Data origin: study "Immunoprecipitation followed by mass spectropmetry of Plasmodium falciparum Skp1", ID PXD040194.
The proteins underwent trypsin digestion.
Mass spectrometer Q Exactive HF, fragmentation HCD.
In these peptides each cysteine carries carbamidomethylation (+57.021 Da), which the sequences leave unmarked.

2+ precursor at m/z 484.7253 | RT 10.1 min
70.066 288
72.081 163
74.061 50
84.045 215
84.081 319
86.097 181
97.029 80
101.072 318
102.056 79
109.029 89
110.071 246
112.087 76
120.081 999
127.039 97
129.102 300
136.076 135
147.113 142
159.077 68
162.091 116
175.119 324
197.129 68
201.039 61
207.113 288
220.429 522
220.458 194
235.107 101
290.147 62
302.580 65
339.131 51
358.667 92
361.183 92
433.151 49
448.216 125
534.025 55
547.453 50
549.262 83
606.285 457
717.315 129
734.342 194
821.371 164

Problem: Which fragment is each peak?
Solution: 175.119 y1 | 290.147 y2 | 361.183 y3 | 448.216 y4 | 549.262 y5 | 606.285 y6 | 734.342 y7 | 821.371 y8 | 235.107 b2 | 717.315 y7-17 | 358.667 y7-18(2+) | 207.113 a2 | 159.077 int GT | 74.061 imm T | 84.045 imm Q-17 | 101.072 imm Q | 112.087 imm R-17 | 120.081 imm F

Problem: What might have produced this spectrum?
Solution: FSQGTSADR, confident